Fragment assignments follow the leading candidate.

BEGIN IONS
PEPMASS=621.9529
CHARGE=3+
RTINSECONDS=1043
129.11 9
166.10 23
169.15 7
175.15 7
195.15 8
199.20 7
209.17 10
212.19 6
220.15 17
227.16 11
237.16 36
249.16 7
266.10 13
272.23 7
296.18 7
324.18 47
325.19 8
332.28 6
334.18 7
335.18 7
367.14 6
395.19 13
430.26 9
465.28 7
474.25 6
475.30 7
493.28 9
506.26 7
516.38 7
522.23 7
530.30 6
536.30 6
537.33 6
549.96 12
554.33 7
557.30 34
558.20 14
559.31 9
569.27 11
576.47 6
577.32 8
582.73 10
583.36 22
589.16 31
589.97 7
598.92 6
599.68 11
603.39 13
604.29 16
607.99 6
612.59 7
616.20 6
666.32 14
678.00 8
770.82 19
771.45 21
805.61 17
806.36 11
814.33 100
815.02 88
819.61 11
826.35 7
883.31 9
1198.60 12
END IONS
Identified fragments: 175.15 y1, 272.23 y2, 569.27 y4, 826.35 y6, 678.00 y10++, 770.82 y12++, 814.33 y13++, 883.31 y14++, 589.16 y14+++, 237.16 b2, 324.18 b3, 805.61 y13-H2O++, 220.15 b2-NH3, 209.17 a2, 296.18 a3, 599.68 y9++ or b10++, 666.32 y5 or b6, 1198.60 b10 or y9
Hits:
1. VHSGERPFQC[Carbamidomethyl]PHC[Carbamidomethyl]PR: 99%
Theoretical neutral mass: 1862.8417 Da
Cleavages seen: 8 of 14
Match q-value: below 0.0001
Protein: Zinc finger protein 581 (ZNF581, Q9P0T4)
Residues whose order the peaks leave open: G4-E5, R6-Q9, C10-P11, H12-C13

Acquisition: The sample was taken from Homo sapiens. Experimental condition: run type: fraction series; strain: HCCLM3; material: cultured cells; health: hepatocellular carcinoma; medium: DMEM with 10% fetal bovine serum; extract: whole-cell lysate tryptic peptides, high-pH reversed-phase fractionated; fraction: 4. The enzyme used for digestion was trypsin. Note that the data were acquired on Q Exactive HF with HCD fragmentation. MS2 resolution: low (0.5 m/z tolerance).